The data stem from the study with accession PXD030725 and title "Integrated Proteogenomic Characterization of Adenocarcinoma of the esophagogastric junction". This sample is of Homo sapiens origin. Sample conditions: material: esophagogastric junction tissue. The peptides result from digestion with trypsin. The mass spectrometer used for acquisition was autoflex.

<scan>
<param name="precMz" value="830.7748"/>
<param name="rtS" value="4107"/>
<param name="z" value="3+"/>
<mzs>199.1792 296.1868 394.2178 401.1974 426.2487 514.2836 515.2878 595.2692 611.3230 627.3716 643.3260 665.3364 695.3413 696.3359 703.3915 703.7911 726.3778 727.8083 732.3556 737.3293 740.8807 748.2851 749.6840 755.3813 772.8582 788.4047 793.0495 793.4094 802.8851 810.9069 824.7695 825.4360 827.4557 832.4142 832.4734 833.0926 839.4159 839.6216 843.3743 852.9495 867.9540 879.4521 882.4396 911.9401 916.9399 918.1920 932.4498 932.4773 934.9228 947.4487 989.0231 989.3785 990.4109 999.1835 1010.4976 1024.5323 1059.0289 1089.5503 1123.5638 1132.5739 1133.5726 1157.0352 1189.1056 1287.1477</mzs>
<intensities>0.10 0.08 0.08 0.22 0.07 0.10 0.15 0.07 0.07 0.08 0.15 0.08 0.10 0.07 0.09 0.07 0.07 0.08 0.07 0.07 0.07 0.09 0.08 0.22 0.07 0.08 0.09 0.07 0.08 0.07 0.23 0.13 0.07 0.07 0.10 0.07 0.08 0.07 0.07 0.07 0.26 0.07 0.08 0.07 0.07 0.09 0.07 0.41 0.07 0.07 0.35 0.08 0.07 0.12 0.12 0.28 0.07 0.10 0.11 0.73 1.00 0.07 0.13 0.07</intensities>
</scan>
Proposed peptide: ILSEALETLATEHHELEQSLVK [strong]
Modified residues: none
Molecular formula: C109H180N28O38
Calculated monoisotopic mass: 2489.3013 Da
Mass error: +0.5 ppm
Matched intensity: 38%
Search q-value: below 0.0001
Source protein: Oxysterol-binding protein-related protein 1 (OSBPL1A, Q9BXW6)
Matched peaks: a2 199.1792 | b5 514.2836 | b6 627.3716 | y6 703.3915 | y19+++ 726.3778 | y20+++ 755.3813 | parent-H2O+++ 824.7695 | y15++ 867.9540 | y16++ 932.4773 | y17++ 989.0231 | y18++ 1024.5323 | y20-H2O++ 1123.5638 | y20++ 1132.5739 | y21++ 1189.1056